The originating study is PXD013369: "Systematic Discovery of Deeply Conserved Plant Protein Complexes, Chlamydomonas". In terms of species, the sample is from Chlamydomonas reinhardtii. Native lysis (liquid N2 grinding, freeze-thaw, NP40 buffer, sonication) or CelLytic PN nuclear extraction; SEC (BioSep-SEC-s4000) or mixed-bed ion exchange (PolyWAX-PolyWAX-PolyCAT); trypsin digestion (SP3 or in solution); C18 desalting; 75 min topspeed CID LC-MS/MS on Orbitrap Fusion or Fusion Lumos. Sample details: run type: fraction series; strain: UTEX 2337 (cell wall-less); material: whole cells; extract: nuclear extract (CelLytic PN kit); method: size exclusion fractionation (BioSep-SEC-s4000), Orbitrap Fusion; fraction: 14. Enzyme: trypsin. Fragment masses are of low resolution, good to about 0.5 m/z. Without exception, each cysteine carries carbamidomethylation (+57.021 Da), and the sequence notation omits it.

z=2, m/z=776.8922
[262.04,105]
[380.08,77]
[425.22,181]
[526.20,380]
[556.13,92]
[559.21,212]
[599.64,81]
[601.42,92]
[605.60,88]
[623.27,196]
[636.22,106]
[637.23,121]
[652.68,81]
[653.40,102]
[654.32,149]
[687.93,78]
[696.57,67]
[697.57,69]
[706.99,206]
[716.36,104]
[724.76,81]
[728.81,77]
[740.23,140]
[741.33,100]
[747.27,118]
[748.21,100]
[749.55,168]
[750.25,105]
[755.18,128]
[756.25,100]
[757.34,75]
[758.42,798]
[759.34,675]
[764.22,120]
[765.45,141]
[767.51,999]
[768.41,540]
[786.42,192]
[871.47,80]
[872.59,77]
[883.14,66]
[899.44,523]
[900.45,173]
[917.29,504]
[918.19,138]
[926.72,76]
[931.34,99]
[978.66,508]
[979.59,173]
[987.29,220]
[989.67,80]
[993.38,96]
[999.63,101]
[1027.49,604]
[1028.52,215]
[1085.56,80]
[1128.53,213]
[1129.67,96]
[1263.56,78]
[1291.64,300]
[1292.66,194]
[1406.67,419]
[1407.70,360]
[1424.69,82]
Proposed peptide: (pyro)-QRLNQYLQTYDK (high)
Calculated monoisotopic mass: 1551.7682 Da
Bonds covered: 7 of 11
Species: Chlamydomonas reinhardtii
Observed mass: 1551.770 Da
Stretches of unproven order: Q1-Q5
Ions assigned:
| m/z | ion |
|---|---|
| 262.04 | y2 |
| 425.22 | y3 |
| 526.20 | y4 |
| 654.32 | y5 |
| 767.51 | y6 |
| 623.27 | b5 |
| 786.42 | b6 |
| 899.44 | b7 |
| 1027.49 | b8 |
| 1128.53 | b9 |
| 1291.64 | b10 |
| 1406.67 | b11 |
| 636.22 | y5-H2O |
| 637.23 | y5-NH3 |
| 1424.69 | y11-NH3 |
| 871.47 | a7 |
| 1263.56 | a10 |
| 900.45 | b7 M+1 |
| 1028.52 | b8 M+1 |
| 1129.67 | b9 M+1 |
| 1292.66 | b10 M+1 |
| 1407.70 | b11 M+1 |